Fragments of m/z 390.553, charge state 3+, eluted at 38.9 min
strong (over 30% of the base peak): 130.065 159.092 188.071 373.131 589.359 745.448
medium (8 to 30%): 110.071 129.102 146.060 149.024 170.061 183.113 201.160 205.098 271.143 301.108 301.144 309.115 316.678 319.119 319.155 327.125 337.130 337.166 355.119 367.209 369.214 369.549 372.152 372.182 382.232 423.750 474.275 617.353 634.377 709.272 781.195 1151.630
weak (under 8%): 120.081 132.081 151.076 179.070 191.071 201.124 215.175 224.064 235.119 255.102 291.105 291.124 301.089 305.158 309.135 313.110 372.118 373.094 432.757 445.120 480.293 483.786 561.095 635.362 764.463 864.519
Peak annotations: 205.098 (y1 +W) | 635.362 (b5) | 382.232 (b6++ +K) | 432.757 (b7++ +T) | 367.209 (b3-H2O) | 480.293 (b4-H2O) | 617.353 (b5-H2O) | 745.448 (b6-H2O) | 423.750 (b7-H2O++) | 474.275 (b8-H2O++) | 201.124 (a2) | 110.071 (imm(H)) | 159.092 (imm(W))
Hits:
  EVRLHKTTW (very strong)
Modified residues: none | Formula: C53H84N16O14 | Explained intensity: 21% | Bond coverage: 4 of 8 | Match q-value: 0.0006 | Precursor neutral mass: 1168.637 Da

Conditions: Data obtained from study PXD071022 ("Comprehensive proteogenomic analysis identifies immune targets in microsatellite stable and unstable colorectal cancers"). The origin of the sample is Homo sapiens. Experimental condition: material: primary tumor tissue (large intestine); clinical group: colorectal adenocarcinoma; extract: HLA class I peptides (W6/32 immunoprecipitation). No protease was added before measurement. Data acquired on Orbitrap Ascend.